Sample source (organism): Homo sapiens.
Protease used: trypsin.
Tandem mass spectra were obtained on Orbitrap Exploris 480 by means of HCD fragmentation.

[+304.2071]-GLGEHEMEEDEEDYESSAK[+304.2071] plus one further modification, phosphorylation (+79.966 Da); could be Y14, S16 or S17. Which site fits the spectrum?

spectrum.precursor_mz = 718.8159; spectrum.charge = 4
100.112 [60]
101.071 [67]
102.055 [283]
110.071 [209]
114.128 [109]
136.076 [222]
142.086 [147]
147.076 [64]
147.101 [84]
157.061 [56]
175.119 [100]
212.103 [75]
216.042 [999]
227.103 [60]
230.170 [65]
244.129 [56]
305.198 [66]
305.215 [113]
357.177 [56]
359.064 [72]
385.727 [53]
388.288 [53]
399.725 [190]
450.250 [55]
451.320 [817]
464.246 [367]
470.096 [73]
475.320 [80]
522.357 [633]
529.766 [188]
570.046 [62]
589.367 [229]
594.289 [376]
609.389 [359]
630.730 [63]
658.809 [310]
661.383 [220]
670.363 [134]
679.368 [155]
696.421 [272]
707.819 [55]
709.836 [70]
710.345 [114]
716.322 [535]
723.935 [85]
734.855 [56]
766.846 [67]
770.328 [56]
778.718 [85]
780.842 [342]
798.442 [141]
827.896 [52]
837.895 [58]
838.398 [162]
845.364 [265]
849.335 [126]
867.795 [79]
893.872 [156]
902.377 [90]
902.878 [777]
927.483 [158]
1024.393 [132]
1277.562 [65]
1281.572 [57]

Localization to Y14 is in line with y4 at 696.421 and b14²⁺ at 1024.393; localization to S16 is not. Judged by y3 at 609.389, y4 at 696.421 and b14²⁺ at 1024.393, the fit is to Y14 and not to S17. site: Y14 | peptide: [+304.2071]-GLGEHEMEEDEEDY[+79.9663]ESSAK[+304.2071].

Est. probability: 99%
Fragment assignments: immonium E (102.055); immonium H (110.071); immonium Y (136.076); immonium Y(ph) (216.042); y3²⁺ (305.198); cleaved tag (305.215); internal-DY[+79.9663] (359.064); b5²⁺ (399.725); y1 (451.320); b6²⁺ (464.246); b2 (475.320); y2 (522.357); b7²⁺ (529.766); b8²⁺ (594.289); y3 (609.389); b9²⁺ (658.809); b4 (661.383); y4 (696.421); b10²⁺ (716.322); b11²⁺ (780.842); b5 (798.442); b12²⁺ (845.364); b13-H2O²⁺ (893.872); b13²⁺ (902.878); b6 (927.483); b14²⁺ (1024.393)